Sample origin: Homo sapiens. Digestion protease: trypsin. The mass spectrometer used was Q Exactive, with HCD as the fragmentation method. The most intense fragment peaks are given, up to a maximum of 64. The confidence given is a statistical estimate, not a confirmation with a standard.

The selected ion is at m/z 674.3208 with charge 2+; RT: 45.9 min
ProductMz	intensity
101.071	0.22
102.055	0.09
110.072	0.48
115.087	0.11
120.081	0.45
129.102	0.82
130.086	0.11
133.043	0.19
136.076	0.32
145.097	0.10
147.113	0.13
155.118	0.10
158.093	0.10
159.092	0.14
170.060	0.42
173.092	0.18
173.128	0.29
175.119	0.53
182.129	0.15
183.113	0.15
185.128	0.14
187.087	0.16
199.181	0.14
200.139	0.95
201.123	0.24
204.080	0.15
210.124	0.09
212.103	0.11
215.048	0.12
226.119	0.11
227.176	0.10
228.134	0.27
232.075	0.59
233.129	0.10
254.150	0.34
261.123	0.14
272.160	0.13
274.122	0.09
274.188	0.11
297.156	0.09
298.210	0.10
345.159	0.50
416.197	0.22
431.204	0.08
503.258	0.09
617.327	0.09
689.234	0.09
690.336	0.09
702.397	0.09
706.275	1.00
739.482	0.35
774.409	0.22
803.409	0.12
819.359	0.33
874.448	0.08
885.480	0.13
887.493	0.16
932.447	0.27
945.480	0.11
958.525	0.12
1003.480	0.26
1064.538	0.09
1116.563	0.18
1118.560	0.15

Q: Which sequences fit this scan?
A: AC(cam)LALLPC(cam)C(cam)NR
Probability correct: 99%

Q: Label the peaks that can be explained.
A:
175.119,y1
706.275,y5
819.359,y6
932.447,y7
1003.480,y8
1116.563,y9
232.075,b2
345.159,b3
416.197,b4
158.093,y1-NH3
204.080,a2
298.210,int. LAL
133.043,Imm-C(cam)

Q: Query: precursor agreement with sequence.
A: The m/z should be 674.3201 in theory, so the error is +1.0 ppm.

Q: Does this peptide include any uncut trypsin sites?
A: It has none.

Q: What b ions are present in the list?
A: b2, b3 and b4.

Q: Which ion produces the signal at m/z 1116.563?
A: The identity of the m/z 1116.563 peak is y9: the last 9 residues (LALLPCCNR), charge 1+.